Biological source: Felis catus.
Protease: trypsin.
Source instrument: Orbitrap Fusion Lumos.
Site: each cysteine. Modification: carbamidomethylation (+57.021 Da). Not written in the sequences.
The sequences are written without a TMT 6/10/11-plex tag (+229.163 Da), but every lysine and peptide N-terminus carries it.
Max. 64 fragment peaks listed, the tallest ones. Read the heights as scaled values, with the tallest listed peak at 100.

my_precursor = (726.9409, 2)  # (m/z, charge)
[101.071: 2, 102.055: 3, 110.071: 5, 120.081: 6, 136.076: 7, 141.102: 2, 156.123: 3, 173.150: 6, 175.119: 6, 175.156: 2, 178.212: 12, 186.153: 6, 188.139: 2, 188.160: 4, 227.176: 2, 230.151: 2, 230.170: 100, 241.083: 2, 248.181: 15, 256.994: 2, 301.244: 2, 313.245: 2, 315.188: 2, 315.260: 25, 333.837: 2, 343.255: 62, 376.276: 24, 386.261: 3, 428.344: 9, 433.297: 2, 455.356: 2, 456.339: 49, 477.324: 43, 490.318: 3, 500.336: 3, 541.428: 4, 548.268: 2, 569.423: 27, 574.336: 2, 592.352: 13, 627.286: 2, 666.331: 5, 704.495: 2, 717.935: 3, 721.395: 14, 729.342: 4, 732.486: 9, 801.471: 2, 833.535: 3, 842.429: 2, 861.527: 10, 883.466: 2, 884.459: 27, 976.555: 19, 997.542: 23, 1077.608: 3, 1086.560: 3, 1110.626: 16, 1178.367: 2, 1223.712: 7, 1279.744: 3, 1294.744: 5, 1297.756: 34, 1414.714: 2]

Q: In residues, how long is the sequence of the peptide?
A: Peptide length = 8 residues.

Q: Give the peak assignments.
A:
376.276 → y1 +K
477.324 → y2 +T
592.352 → y3 +D
721.395 → y4 +E
884.459 → y5 +Y
997.542 → y6 +I
1110.626 → y7 +I
343.255 → b1 +L
456.339 → b2 +I
569.423 → b3 +I
732.486 → b4 +Y
861.527 → b5 +E
976.555 → b6 +D
1077.608 → b7 +T
574.336 → y3-H2O
315.260 → a1
428.344 → a2
541.428 → a3
704.495 → a4
833.535 → a5
717.935 → precursor-H2O^2
227.176 → int(II)
102.055 → Imm-E
136.076 → Imm-Y
230.170 → whole tag

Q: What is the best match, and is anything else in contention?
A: LIIYEDTK [99%]

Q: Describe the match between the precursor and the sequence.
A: Using the theoretical m/z of 726.9393, one obtains an error of +2.1 ppm.

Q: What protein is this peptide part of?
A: Ig lambda variable (A0A291NHB5), residues 64 to 71 (shared; other genes: 1).